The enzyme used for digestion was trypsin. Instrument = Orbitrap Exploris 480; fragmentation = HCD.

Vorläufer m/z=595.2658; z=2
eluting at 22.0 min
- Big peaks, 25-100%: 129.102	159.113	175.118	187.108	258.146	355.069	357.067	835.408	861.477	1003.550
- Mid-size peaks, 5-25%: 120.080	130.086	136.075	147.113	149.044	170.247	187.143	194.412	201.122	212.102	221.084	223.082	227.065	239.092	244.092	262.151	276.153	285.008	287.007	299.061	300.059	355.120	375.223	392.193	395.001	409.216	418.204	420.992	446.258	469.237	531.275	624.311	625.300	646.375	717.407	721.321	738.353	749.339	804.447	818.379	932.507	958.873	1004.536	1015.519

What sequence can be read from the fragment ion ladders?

The precursor at m/z 595.2658 with charge 2+ has a neutral mass of 1188.517 Da.

With water plus a proton (19.018) as the starting point, the y ladder from the C-terminus reads:
y1 175.118: +156.100 = R
y2 262.151: +87.033 = S
y3 409.216: +147.065 = F
y5 624.311: +215.095 = a gap that may be N + T, or Q + S (this step gives no order)
y6 738.353: +114.042 = N
y7 835.408: +97.055 = P
Gap between the last y ion and the whole peptide (MH+): 354.12 = a gap of unknown composition

b ions, from the N-terminus, starting at a proton (1.007):
b 227.065: +226.058 = a gap of unknown composition
b 355.120: +128.055 = Q

Partial sequence: [gap 226.058]QPN[gap 215.095]FSR.

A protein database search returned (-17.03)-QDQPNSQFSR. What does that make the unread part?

(-17.03)-QD accounts for the 226.058 gap (calc. 226.059).
SQ accounts for the 215.095 gap (calc. 215.091).
Peptide mass: 1188.516 Da (calculated).

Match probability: 99%
What each peak is:
y1 175.118
y2 262.151
y3 409.216
y5 624.311
y6 738.353
y7 835.408
y7^2+ 418.204
b2 227.065
b3 355.120
y3-17 392.193
y6-17 721.321
y7-17 818.379
immonium F 120.080
Probably co-isolated: SVAAGSATVAVEK, charge 2, m/z 595.32; its peaks: y1 147.113, b2 187.108, b3 258.146, y2 276.153, y3 375.223, y4 446.258, y6 646.375, y7 717.407, y8 804.447, y10 932.507